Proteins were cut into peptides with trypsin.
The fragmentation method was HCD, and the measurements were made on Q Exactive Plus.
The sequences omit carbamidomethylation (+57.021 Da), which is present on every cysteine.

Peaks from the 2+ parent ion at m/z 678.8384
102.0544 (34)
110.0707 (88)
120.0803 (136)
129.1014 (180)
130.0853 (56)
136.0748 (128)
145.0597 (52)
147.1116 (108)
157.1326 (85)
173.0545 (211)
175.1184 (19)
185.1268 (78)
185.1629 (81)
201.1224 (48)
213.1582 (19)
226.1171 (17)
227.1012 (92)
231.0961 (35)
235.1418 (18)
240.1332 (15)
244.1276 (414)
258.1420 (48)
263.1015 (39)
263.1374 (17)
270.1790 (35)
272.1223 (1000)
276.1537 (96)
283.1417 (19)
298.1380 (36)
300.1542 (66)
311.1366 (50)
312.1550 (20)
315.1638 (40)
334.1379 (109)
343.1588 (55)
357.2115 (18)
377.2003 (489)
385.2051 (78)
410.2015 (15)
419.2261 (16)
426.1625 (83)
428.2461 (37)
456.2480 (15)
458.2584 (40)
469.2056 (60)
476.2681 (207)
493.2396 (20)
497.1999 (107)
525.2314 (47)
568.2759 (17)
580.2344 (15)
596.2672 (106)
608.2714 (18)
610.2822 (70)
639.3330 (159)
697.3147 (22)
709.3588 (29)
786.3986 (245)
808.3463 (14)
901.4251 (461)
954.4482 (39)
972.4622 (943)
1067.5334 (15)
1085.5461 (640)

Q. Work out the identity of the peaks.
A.
y1 +K	147.11
y2 +E	276.15
y3 +T	377.20
y4 +V	476.27
y5 +Y	639.33
y6 +F	786.40
y7 +D	901.43
y8 +A	972.46
y9 +I	1085.55
b2 +DG	173.05
b3 +V	272.12
b4 +I	385.21
y1-H2O	129.10
y1-NH3	130.09
y2-H2O	258.14
y4-H2O	458.26
y8-H2O	954.45
y9-H2O	1067.53
a2	145.06
a3	244.13
a4	357.21
internal-IA-CO	157.13
internal-IA	185.13
internal-VI-CO	185.16
internal-VT	201.12
internal-VI	213.16
internal-TE	231.10
internal-YV-CO	235.14
internal-DF	263.10
internal-YV	263.14
internal-GVI	270.18
internal-FY-CO	283.14
internal-IAD	300.15
internal-FY	311.14
internal-ADF	334.14
internal-FYV	410.20
internal-DFY	426.16
internal-ADFY	497.20
internal-DFYV	525.23
imm E	102.05
imm F	120.08
imm Y	136.07

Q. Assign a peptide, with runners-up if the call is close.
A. DGVIADFYVTEK (almost certain)

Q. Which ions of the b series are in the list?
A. b2, b3 and b4.

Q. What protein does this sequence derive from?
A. Cell shape-determining protein MreB (mreB, H9L4S9), residues 78 to 89.